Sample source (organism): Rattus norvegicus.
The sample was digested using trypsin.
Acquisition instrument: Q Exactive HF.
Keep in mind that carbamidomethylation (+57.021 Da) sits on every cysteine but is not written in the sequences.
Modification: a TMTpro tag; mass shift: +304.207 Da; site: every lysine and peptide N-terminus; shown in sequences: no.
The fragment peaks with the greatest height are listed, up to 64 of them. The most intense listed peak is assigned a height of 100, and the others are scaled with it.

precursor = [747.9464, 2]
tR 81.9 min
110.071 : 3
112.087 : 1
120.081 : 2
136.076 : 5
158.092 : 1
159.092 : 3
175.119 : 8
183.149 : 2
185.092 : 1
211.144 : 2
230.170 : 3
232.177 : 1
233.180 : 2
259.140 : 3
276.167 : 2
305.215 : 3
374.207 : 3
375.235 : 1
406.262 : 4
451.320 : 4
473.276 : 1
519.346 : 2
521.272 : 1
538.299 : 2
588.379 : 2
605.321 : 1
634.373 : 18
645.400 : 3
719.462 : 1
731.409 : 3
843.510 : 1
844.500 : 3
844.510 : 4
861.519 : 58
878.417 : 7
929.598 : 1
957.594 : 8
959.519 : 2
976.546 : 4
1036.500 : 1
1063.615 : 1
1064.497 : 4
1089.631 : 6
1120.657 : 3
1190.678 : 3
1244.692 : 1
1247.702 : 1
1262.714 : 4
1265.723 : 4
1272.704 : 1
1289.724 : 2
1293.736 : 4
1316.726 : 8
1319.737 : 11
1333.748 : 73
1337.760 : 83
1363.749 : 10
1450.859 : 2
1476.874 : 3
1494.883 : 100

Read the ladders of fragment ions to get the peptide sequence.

With m/z 747.9464 and charge 2+, the precursor has a neutral mass of 1493.878 Da.

y series, read from the C-terminus, starting from water plus a proton (19.018):
y1 175.119: +156.101 = R
y2 276.167: +101.048 = T
y3 375.235: +99.068 = V
y4 538.299: +163.064 = Y
y 861.519: +323.220 = residues not identified by this step
y 976.546: +115.027 = D
y 1089.631: +113.085 = L/I
From the last y ion to the whole peptide (MH+): 405.25 = T with the terminal +304.21

We read the b series from the N-terminus, starting from a proton (1.007):
b1 406.262: +405.255 = T with the terminal +304.21
b2 519.346: +113.084 = L/I
b3 634.373: +115.027 = D
b5 844.510: +210.137 = tentatively L/I + P, order unknown
b6 957.594: +113.084 = L/I
b7 1120.657: +163.063 = Y
Last b ion to MH+ minus water: 356.22 = residues not identified by this step

Combined: TLD[gap 210.137]LYVTR. These steps give only the mass of each gap. L stands for leucine or isoleucine, which have the same mass.

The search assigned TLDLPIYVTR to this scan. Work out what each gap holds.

210.137 Da is LP, whose residues add up to 210.137.
Peptide mass: 1493.878 Da (calculated).

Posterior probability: 0.99
Identified fragments:
1494.883  prec
861.519  y7
634.373  b3
957.594  b6
175.119  y1
1089.631  y9
136.076  imm(Y)
406.262  b1
976.546  y8
844.510  b5
374.207  PIY internal
259.140  y2-NH3
305.215  cleaved tag
844.500  y7-NH3
731.409  y6-NH3
1120.657  b7
276.167  y2
538.299  y4
959.519  y8-NH3
519.346  b2
473.276  PIYV internal
521.272  y4-NH3
375.235  y3
843.510  y7-H2O
158.092  y1-NH3
929.598  a6
112.087  imm(R-NH3)